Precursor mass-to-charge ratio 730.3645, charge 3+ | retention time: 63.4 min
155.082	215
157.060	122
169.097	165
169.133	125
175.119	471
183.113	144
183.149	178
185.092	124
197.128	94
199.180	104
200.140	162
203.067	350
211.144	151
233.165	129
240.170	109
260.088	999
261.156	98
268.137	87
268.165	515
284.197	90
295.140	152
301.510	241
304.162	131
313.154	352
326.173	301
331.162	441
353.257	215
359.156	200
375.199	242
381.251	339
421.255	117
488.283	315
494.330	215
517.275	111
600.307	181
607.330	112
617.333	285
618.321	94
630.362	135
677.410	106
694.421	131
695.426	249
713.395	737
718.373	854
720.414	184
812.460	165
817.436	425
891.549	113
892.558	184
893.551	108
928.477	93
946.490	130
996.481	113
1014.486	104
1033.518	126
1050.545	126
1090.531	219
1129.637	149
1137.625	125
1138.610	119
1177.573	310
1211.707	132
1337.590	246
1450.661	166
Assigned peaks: internal PG at 155.082, internal VP-CO at 169.133, y1 at 175.119, internal VP at 197.128, b2 at 203.067, b3 at 260.088, internal PGL at 268.165, internal GLL at 284.197, y2 at 304.162, a4 at 331.162, b4 at 359.156, y3 at 375.199, internal PGLL at 381.251, y4 at 488.283, y6 at 718.373, y7 at 817.436, y8-H2O at 928.477, y8 at 946.490, y9 at 1033.518, y10 at 1090.531, y11 at 1177.573, y12 at 1337.590
Top candidate: SDGVPGLLLC(+57.02)SGSEVTELAER
Confidence: very high, 99%
Mods: carbamidomethylation on C10
Chemical formula: C91H153N25O35S
Monoisotopic mass: 2188.0682 Da
Mass error: +1.6 ppm
Intensity explained: 49%
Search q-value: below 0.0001
Stretches of unproven order: S1-D2, P5-L9, T16-E17

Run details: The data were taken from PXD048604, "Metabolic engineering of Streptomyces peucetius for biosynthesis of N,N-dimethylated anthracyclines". Species sampled: Streptomyces peucetius subsp. caesius. Proteins were subjected to digestion with trypsin. Precursors were fragmented using HCD; instrument: Q Exactive HF.